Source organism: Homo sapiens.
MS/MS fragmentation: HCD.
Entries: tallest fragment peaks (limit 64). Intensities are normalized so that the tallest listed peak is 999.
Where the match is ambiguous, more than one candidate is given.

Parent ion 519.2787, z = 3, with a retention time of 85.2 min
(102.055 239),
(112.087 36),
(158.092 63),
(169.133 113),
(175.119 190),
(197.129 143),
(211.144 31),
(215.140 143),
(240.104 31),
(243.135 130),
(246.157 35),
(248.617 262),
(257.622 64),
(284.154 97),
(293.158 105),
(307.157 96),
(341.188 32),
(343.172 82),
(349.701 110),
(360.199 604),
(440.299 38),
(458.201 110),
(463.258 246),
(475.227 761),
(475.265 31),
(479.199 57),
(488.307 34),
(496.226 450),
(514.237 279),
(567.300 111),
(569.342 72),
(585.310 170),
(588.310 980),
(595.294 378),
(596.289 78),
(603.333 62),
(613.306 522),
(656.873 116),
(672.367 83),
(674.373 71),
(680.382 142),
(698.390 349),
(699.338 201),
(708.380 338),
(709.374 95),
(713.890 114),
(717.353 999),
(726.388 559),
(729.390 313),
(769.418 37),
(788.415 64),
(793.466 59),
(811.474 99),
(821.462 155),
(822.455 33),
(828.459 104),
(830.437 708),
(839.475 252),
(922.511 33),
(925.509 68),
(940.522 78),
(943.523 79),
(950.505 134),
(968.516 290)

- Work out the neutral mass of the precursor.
  That works out to 1554.814 Da: (m/z − 1.00728) × 3.

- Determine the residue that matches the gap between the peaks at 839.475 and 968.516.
  They sit 129.041 apart, and that matches glutamate (E) (residue mass 129.043).

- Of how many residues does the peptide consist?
  13 amino acid residues.

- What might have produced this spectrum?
  ENNRVILEIDNAR
Match confidence: confident, 99%
Lower-ranked matches: none in contention

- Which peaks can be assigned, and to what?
  y6	717.35
y5	588.31
y4	475.23
y7	830.44
y3	360.20
b6	726.39
b5	613.31
b4-H2O	496.23
b5-H2O	595.29
b6-H2O	708.38
b8	968.52
b4	514.24
b4-H2O^2+	248.62
b7	839.48
y8-H2O^2+	463.26
a1	102.06
y6-H2O	699.34
y1	175.12
a5	585.31
b7-H2O	821.46
internal-LE-CO	215.14
b8-H2O	950.51
internal-LE	243.14
y11^2+	656.87
y12^2+	713.89
y4-NH3	458.20
a7	811.47
b5^2+	307.16
y3-NH3	343.17
y8	943.52
a8	940.52
y8-H2O	925.51
b4^2+	257.62
y1-NH3	158.09
imm(R-NH3)	112.09
y2	246.16
b7-NH3	822.46

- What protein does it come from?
  Keratin, type I cytoskeletal 13 (KRT13, P13646), residues 172 to 184.

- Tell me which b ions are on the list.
  b4, b5, b6, b7 and b8.